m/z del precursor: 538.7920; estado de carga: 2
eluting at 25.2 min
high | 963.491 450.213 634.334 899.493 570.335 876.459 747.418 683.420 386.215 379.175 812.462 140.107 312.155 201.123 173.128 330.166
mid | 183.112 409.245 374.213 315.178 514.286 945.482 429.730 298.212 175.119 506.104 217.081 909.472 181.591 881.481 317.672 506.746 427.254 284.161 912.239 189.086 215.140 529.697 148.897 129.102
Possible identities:
  ISELK(prop)AGM(ox)R (prob. 90%)
Modified residues: propionylation on K5 and oxidation on M8
Molecular formula: C45H81N13O15S
Monoisotopic mass: 1075.5696 Da
Error: -0.1 ppm
Intensity explained: 90%
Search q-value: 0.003
From protein: Putative nucleic acid binding OB-fold tRNA/helicase-type (NVIE_009740, A0A060HPR7)
Matched peaks: 173.128 a2, 175.119 y1, 183.112 b2-H2O, 189.086 int SE-CO, 201.123 b2, 217.081 int SE, 298.212 int LK(prop), 312.155 b3-H2O, 315.178 y3-CH4SO, 317.672 y5^2+, 330.166 b3, 374.213 y6^2+, 379.175 y3, 386.215 y4-CH4SO, 409.245 int ELK(prop)-H2O, 427.254 int ELK(prop), 429.730 y7-H2O^2+, 450.213 y4, 514.286 int SELK(prop), 570.335 y5-CH4SO, 634.334 y5, 683.420 y6-CH4SO, 747.418 y6, 812.462 y7-CH4SO, 876.459 y7, 899.493 y8-CH4SO, 945.482 y8-H2O, 963.491 y8

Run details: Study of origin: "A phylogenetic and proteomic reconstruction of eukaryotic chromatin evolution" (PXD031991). Experimental condition: organism: Acanthamoeba castellanii; extract: acid-extracted histones. Digestion enzyme: trypsin. Run on Orbitrap Fusion Lumos, fragmented with HCD.